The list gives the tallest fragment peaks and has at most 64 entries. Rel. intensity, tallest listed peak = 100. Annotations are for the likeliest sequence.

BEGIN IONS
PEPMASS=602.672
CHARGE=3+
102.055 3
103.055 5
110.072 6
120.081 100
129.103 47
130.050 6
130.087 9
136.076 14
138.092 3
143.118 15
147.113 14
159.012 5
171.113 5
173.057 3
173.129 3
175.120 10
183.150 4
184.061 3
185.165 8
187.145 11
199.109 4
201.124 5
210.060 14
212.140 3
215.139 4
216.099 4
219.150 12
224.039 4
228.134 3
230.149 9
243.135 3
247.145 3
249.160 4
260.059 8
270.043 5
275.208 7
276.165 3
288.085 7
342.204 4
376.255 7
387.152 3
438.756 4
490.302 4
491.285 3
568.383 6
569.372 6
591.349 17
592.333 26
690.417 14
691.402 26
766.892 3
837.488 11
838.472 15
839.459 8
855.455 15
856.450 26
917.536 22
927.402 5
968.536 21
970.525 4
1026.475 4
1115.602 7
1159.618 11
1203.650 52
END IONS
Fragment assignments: 147.11 (y1+); 275.21 (y2+); 376.26 (y3+); 491.29 (y4+); 592.33 (y5+); 691.40 (y6+); 838.47 (y7+); 839.46 (y15++); 568.38 (b5+); 855.46 (b8+); 968.54 (b9+); 1115.60 (b10+); 129.10 (y1-H2O+); 130.09 (y1-NH3+); 288.09 (internal GDD); 387.15 (internal VGDD); 120.08 (immonium F)
Likeliest peptide: KVQLVGDDLFVTN[Deamidated]TKK
Certainty: 95%
Modified residues: deamidation on N13
Calculated monoisotopic mass: 1804.9935 Da
Matched intensity: 46%
Bond coverage: 10 of 15
Protein: Enolase (eno, P37869)
Residues: 308-323
Organism: Bacillus subtilis
Measured neutral mass: 1804.994 Da
Stretches of unproven order: V2-V5, G6-D8

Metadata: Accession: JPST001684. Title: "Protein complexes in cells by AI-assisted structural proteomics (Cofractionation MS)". Biological source: Bacillus subtilis subsp. subtilis str. 168. Recorded for this sample: strain: 168. Protein digestion was performed with trypsin. Tandem mass spectra were obtained on Q Exactive.